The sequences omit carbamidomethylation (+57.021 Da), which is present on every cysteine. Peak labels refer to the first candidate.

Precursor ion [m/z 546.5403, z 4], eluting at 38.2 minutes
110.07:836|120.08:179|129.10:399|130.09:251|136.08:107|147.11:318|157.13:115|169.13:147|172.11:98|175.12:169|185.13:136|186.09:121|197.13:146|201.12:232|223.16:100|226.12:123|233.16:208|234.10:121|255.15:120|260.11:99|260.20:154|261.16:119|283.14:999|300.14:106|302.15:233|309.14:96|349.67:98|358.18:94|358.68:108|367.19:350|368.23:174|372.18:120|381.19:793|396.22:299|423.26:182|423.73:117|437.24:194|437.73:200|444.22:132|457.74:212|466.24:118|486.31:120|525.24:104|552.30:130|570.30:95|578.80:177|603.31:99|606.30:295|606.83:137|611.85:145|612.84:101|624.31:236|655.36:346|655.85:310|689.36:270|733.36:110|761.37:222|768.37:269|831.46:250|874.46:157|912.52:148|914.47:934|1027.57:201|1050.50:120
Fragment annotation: 147.11 is y(1) +K, 260.20 is y(2) +L, 423.26 is y(3) +Y, 552.30 is y(4) +E, 689.36 is y(5) +H, 914.47 is y(7) +PQ, 457.74 is y(7)++, 1027.57 is y(8) +L, 606.83 is y(10)++ +GQ, 437.24 is y(11)+++ +P, 525.24 is b(5), 624.31 is b(6) +V, 761.37 is b(7) +H, 381.19 is b(7)++, 874.46 is b(8) +L, 437.73 is b(8)++, 578.80 is b(11)++ +PGQ, 129.10 is y(1)-H2O, 130.09 is y(1)-NH3, 606.30 is b(6)-H2O, 372.18 is b(7)-H2O++, 186.09 is GQ internal, 201.12 is TV internal, 226.12 is PQ internal, 283.14 is PGQ internal, 396.22 is LPGQ internal, 466.24 is HQTV internal, 768.37 is PQHEYL internal, 110.07 is imm(H), 136.08 is imm(Y)
ID: GTHQTVHLPGQLPQHEYLK
Est. probability: 99%
Not ruled out: none found
Elemental formula: C98H151N29O28 | Calculated mass: 2182.1283 Da | Precursor mass error: +1.7 ppm | Protein: Pre-mRNA-processing-splicing factor 8 (PRPF8, Q6P2Q9) | Species: Homo sapiens | Observed mass: 2182.132 Da | Order not shown by the fragments: G1-T5, G10-Q11, P13-Q14

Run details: Sample source (organism): Homo sapiens. Fragmentation = HCD.